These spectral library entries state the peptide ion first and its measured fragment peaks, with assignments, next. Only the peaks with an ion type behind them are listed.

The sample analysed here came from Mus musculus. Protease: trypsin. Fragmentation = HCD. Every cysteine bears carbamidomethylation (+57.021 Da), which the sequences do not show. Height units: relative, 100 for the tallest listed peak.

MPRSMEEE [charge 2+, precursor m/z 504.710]
- 102.055 <79> E immonium
- 104.053 <97> M immonium
- 112.087 <3> R-NH3 immonium
- 130.050 <65> y(1)-H2O
- 148.060 <100> y(1)
- 191.085 <4> int. SM-CO
- 201.105 <4> a(2)
- 219.080 <2> int. SM
- 229.101 <2> b(2)
- 236.620 <4> b(4)++
- 254.161 <14> int. PR
- 259.092 <56> y(2)-H2O
- 277.103 <3> y(2)
- 302.141 <2> b(5)++
- 341.193 <5> int. PRS
- 367.191 <6> b(3)-H2O
- 368.175 <6> b(3)-NH3
- 385.201 <12> b(3)
- 388.134 <3> y(3)-H2O
- 444.238 <17> a(4)
- 454.224 <4> b(4)-H2O
- 455.206 <9> b(4)-NH3
- 472.233 <27> b(4)
- 575.279 <27> a(5)
- 586.246 <3> b(5)-NH3
- 601.276 <41> int. PRSME
- 603.274 <28> b(5)
- 704.322 <68> a(6)
- 714.307 <4> b(6)-H2O
- 715.292 <4> b(6)-NH3
- 730.319 <33> int. PRSMEE
- 732.317 <78> b(6)
- 762.308 <3> y(6)-H2O
- 780.318 <9> y(6)
- 833.364 <45> a(7)
- 859.362 <23> y(7)-H2O
- 861.359 <28> b(7)
- 877.372 <65> y(7)
Probability: 99%

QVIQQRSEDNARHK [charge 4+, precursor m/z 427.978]
- 101.071 <26> a(1)
- 101.108 <5> K immonium
- 102.056 <9> E immonium
- 110.072 <75> H immonium
- 112.087 <12> R-NH3 immonium
- 129.103 <100> y(1)-H2O
- 130.087 <42> y(1)-NH3
- 147.113 <36> y(1)
- 200.140 <28> a(2)
- 210.124 <44> b(2)-H2O
- 211.108 <8> b(2)-NH3
- 228.134 <5> b(2)
- 266.161 <15> y(2)-H2O
- 284.172 <9> y(2)
- 313.180 <11> y(5)++
- 323.208 <11> b(3)-H2O
- 342.189 <9> int. NAR
- 361.689 <5> y(6)-H2O++
- 423.474 <5> prec-H2O++++
- 423.724 <7> prec-NH3++++
- 440.274 <8> y(3)
- 451.265 <6> b(4)-H2O
- 456.895 <6> y(11)+++
- 475.912 <14> b(12)+++
- 511.311 <10> y(4)
- 521.599 <13> b(13)+++
- 533.768 <19> b(9)-H2O++
- 590.790 <9> b(10)-H2O++
- 599.800 <8> b(10)++
- 611.800 <12> y(10)-H2O++
- 625.354 <15> y(5)
- 675.835 <15> y(11)-H2O++
- 676.330 <28> y(11)-NH3++
- 684.840 <31> y(11)++
- 704.359 <5> b(12)-H2O++
- 740.381 <7> y(6)
- 741.387 <13> y(12)++
Probability: 99%

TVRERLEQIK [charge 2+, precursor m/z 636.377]
- 101.071 <17> Q immonium
- 102.055 <8> E immonium
- 112.087 <6> R-NH3 immonium
- 129.102 <73> y(1)-H2O
- 130.086 <34> y(1)-NH3
- 147.113 <49> y(1)
- 173.129 <49> a(2)
- 201.124 <16> b(2)
- 242.186 <6> y(2)-H2O
- 260.197 <20> y(2)
- 321.688 <6> b(5)++
- 357.225 <10> b(3)
- 370.246 <6> y(3)-H2O
- 371.192 <4> int. LEQ
- 371.228 <8> y(3)-NH3
- 388.255 <6> y(3)
- 434.238 <8> b(7)-NH3++
- 442.751 <36> b(7)++
- 486.268 <9> b(4)
- 498.265 <7> b(8)-NH3++
- 499.288 <4> y(4)-H2O
- 506.780 <40> b(8)++
- 527.311 <4> y(8)-H2O++
- 536.319 <6> y(8)++
- 563.323 <15> b(9)++
- 585.851 <6> y(9)++
- 625.341 <10> b(5)-NH3
- 627.370 <23> prec-H2O++
- 627.862 <100> prec-NH3++
- 630.380 <5> y(5)
- 642.364 <4> b(5)
- 738.426 <14> b(6)-NH3
- 786.484 <12> y(6)
- 867.468 <46> b(7)-NH3
- 884.493 <7> b(7)
- 915.528 <12> y(7)
- 995.527 <44> b(8)-NH3
- 1054.602 <7> y(8)-NH3
- 1108.609 <11> b(9)-NH3
Probability: 99%

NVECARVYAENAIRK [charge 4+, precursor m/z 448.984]
- 102.055 <55> E immonium
- 112.087 <10> R-NH3 immonium
- 129.102 <59> y(1)-H2O
- 130.086 <53> y(1)-NH3
- 133.043 <6> C(cam) immonium
- 136.076 <100> Y immonium
- 147.113 <72> y(1)
- 186.124 <98> a(2)
- 197.092 <11> b(2)-NH3
- 214.118 <9> b(2)
- 244.172 <9> y(4)++
- 286.187 <9> y(2)-NH3
- 301.192 <12> y(5)++
- 303.214 <16> y(2)
- 356.708 <9> y(6)-H2O++
- 388.175 <7> int. CAR
- 401.232 <6> y(7)++
- 416.297 <38> y(3)
- 455.272 <7> int. NAIR
- 487.335 <41> y(4)
- 517.219 <8> int. ECAR
- 584.351 <17> y(5)-NH3
- 601.378 <51> y(5)
- 637.350 <18> y(11)-NH3++
- 645.867 <15> y(11)++
- 712.411 <7> y(6)-H2O
- 713.392 <11> y(6)-NH3
- 717.368 <6> y(12)-NH3++
- 725.882 <13> y(12)++
- 730.421 <21> y(6)
- 801.458 <18> y(7)
Probability: 99%

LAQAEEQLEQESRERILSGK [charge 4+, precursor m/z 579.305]
- 101.071 <47> Q immonium
- 102.055 <44> E immonium
- 129.103 <100> y(1)-H2O
- 130.086 <43> y(1)-NH3
- 147.113 <61> y(1)
- 157.134 <65> a(2)
- 185.129 <34> b(2)
- 204.135 <6> y(2)
- 258.145 <11> int. LSG
- 313.187 <6> b(3)
- 523.310 <20> y(9)++
- 529.285 <40> int. SRER
- 558.304 <11> y(14)+++
- 643.345 <12> y(11)-NH3++
- 651.861 <20> y(11)++
- 673.434 <5> y(6)
- 707.374 <13> y(12)-H2O++
- 707.871 <14> y(12)-NH3++
- 716.382 <40> y(12)++
- 772.920 <51> y(13)++
- 828.442 <21> y(14)-NH3++
- 836.956 <34> y(14)++
- 892.468 <17> y(15)-H2O++
- 901.475 <42> y(15)++
- 956.984 <11> y(16)-H2O++
- 957.482 <16> y(16)-NH3++
- 965.993 <27> y(16)++
- 1001.513 <40> y(17)++
Probability: 99%